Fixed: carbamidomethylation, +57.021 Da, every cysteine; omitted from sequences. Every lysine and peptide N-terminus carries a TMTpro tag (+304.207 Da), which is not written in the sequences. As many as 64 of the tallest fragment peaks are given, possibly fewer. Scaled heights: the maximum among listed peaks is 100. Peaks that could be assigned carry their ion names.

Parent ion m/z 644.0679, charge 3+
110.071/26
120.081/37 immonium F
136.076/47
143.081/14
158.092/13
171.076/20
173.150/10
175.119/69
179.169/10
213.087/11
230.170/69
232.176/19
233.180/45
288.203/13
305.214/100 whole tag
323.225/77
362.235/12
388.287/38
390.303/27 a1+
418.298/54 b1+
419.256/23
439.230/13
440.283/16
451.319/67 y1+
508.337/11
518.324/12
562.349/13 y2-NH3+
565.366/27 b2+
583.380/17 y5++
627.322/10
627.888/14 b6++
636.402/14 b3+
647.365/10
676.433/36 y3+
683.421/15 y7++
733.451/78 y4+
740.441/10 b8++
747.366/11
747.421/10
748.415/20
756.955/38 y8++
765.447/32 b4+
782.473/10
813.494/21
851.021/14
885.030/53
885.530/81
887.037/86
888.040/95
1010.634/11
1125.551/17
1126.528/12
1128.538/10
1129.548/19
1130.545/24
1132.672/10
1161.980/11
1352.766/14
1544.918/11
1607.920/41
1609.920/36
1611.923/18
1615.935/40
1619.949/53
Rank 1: IFAEKGPQK
Reliability: confident
Other possibilities: none found
Theoretical neutral mass: 1929.1869 Da
Bonds covered: 7 of 8
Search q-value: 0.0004
Protein: Tenascin (TNC, P24821)
Protein positions: 1867-1875
Order not shown by the fragments: P7-Q8

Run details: The material is from Homo sapiens. The protein sample was treated with trypsin for digestion. The measurements used Orbitrap Exploris 480 as the mass spectrometer and HCD for fragmentation.